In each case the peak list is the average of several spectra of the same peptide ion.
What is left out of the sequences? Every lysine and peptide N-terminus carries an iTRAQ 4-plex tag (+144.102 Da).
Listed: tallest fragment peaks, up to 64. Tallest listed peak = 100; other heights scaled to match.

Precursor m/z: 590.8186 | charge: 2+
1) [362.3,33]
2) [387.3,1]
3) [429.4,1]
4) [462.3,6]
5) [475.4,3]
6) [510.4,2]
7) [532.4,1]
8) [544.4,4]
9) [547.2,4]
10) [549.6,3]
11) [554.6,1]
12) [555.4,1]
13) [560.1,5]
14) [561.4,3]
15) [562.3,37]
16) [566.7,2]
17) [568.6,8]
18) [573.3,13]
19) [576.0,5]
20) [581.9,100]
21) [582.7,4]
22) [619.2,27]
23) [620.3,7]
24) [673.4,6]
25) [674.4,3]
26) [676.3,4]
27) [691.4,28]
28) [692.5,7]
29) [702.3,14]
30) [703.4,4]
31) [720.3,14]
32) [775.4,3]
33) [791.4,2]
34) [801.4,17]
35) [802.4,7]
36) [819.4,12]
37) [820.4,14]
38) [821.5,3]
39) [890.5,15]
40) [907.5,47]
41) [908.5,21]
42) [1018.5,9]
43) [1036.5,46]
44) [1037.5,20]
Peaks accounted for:
precursor-H2O²⁺ 581.9
y7 907.5
y4 562.3
y2 362.3
y5 691.4
b4 619.2
y7 M+1 908.5
b6-H2O 801.4
b7 or y7-NH3 890.5
y6 820.4
b5 720.3
b5-H2O 702.3
b6 819.4
y5 M+1 692.5
b4 M+1 620.3
y5-H2O 673.4
a3 462.3
y4-H2O 544.4
b5-H2O M+1 703.4
y6 M+1 821.5
a6 791.4
Match: ESEETVAK (0.99)
Mods: only the fixed ones
Calculated mass: 1179.6227 Da
Matched intensity: 74%
Source protein: Protein HIGH CHLOROPHYLL FLUORESCENCE PHENOTYPE 173, chloroplastic (HCF173, Q8W4D6)
Protein positions: 74-81
Protein's organism: Arabidopsis thaliana

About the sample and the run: Derived from Arabidopsis thaliana. Which fragmentation method? CID. Fragment m/z values are accurate only to about 0.5.